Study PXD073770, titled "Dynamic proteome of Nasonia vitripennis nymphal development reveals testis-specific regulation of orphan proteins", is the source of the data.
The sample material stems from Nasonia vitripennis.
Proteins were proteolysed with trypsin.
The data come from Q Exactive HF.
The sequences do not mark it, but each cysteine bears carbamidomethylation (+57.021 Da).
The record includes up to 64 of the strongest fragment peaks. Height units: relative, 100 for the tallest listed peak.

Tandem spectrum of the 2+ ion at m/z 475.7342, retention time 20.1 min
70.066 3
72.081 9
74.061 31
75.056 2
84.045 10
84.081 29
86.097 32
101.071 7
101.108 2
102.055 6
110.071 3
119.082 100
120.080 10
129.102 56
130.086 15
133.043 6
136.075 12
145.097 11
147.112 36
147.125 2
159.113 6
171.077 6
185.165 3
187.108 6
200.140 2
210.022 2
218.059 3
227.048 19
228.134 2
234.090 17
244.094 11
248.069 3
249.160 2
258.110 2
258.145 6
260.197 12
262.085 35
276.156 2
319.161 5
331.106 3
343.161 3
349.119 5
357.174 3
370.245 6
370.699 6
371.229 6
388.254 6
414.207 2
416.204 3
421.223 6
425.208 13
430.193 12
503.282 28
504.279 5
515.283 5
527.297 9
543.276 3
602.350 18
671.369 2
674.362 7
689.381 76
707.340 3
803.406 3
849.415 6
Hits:
1. TCSVDQIK	confident
Molecular formula: C38H67N11O15S
Monoisotopic mass: 949.4539 Da
Error: -0.0 ppm
Cleavages seen: 7 of 7
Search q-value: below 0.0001
Source protein: Tetraspanin (100117457, A0A7M7HIT4)
Residues: 178-185
Neutral mass: 949.454 Da
Stretches of unproven order: none
Labelled peaks: 72.081 [imm V]; 74.061 [a1]; 84.045 [imm Q-NH3]; 84.081 [imm K-NH3]; 86.097 [imm L/I]; 101.071 [imm Q]; 101.108 [imm K]; 129.102 [y1-H2O]; 130.086 [y1-NH3]; 133.043 [imm C(cam)]; 147.112 [y1]; 159.113 [internal SV-CO]; 187.108 [internal SV]; 234.090 [a2]; 244.094 [internal DQ]; 248.069 [internal CS]; 260.197 [y2]; 262.085 [b2]; 331.106 [b3-H2O]; 343.161 [internal VDQ]; 349.119 [b3]; 357.174 [internal DQI]; 370.245 [y3-H2O]; 371.229 [y3-NH3]; 388.254 [y3]; 416.204 [y7-H2O++]; 425.208 [y7++]; 430.193 [internal SVDQ]; 503.282 [y4]; 602.350 [y5]; 671.369 [y6-H2O]; 689.381 [y6]; 849.415 [y7]